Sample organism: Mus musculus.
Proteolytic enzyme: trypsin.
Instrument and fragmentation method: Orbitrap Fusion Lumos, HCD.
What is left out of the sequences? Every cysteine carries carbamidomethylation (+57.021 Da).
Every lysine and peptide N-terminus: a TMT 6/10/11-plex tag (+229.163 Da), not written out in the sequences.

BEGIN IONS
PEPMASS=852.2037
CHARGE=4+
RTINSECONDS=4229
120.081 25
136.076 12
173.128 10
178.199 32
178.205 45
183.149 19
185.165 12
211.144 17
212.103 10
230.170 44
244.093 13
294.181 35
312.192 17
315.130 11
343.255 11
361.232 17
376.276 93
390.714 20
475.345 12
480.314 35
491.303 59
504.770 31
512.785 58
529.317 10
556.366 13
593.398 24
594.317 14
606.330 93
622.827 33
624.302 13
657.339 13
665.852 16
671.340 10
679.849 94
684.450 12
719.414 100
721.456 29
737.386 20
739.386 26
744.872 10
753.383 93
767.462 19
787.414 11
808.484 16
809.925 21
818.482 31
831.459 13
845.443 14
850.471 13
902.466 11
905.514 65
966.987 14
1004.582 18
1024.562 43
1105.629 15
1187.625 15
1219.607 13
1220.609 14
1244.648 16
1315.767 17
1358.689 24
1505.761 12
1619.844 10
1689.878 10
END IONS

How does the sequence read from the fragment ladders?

Precursor m/z 852.2037 at 4+ works out to 3404.786 Da neutral mass.

Reading the y ions from the C-terminus, with water plus a proton (19.018) as the start:
y1 376.276: +357.258 = K(+229.16)
y2 491.303: +115.027 = D
y3 606.330: +115.027 = D
y4 719.414: +113.084 = L/I
y5 818.482: +99.068 = V
y6 905.514: +87.032 = S
y7 1004.582: +99.068 = V
y8 1105.629: +101.047 = T
y10 1315.767: +210.138 = a mass that would fit L/I + P
Difference between MH+ and the last y ion: 2090.03 = unidentified residues

b series from the N-terminal end, starting value H+ (1.007):
b1 343.255: +342.248 = L/I with the terminal +229.16
b2 480.314: +137.059 = H
b3 593.398: +113.084 = L/I
b4 721.456: +128.058 = Q
b5 808.484: +87.028 = S
b7 1024.562: +216.078 = a mass that would fit D + T, or E + S
b8 1187.625: +163.063 = Y
b9 1244.648: +57.023 = G
b10 1358.689: +114.041 = N
b11 1505.761: +147.072 = F
b13 1689.878: +184.117 = a mass that would fit A + L/I

Between the cleavages of b 1689.878 and y 1315.767, by the precursor mass: 401.16 = unidentified residues

Together the steps give LHLQS<gap 216.078>YGNF<gap 184.117><gap 401.16><gap 210.138>TVSVLDDK, with each open stretch written as its mass. I and L are not distinguished.

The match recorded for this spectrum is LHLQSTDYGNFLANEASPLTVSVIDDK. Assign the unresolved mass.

Gap 216.078 -> TD (216.075)
Gap 184.117 -> LA (184.121)
Gap 401.16 -> NEAS (401.155)
Gap 210.138 -> PL (210.137)
Total: 3404.787 Da calculated, 3404.786 Da from the precursor.

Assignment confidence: near certain, 99%
Ions assigned: 719.414 is y4; 679.849 is b10^2; 753.383 is b11^2; 606.330 is y3; 376.276 is y1; 905.514 is y6; 491.303 is y2; 512.785 is b7^2; 230.170 is tag ion; 1024.562 is b7; 294.181 is int(PLT-H2O); 480.314 is b2; 622.827 is b9^2; 818.482 is y5; 721.456 is b4; 120.081 is immonium F; 1358.689 is b10; 593.398 is b3; 809.925 is b12^2; 183.149 is int(PL-CO); 1004.582 is y7; 1315.767 is y10; 211.144 is int(PL); 312.192 is int(PLT); 361.232 is b4^2; 1244.648 is b9; 808.484 is b5; 1187.625 is b8; 1105.629 is y8; 966.987 is b15^2; 845.443 is b13^2; 594.317 is b8^2; 244.093 is int(NE); 1505.761 is b11; 136.076 is immonium Y; 315.130 is int(ANE); 343.255 is b1; 902.466 is b14^2; 744.872 is b11-NH3^2; 671.340 is b10-NH3^2; 1689.878 is b13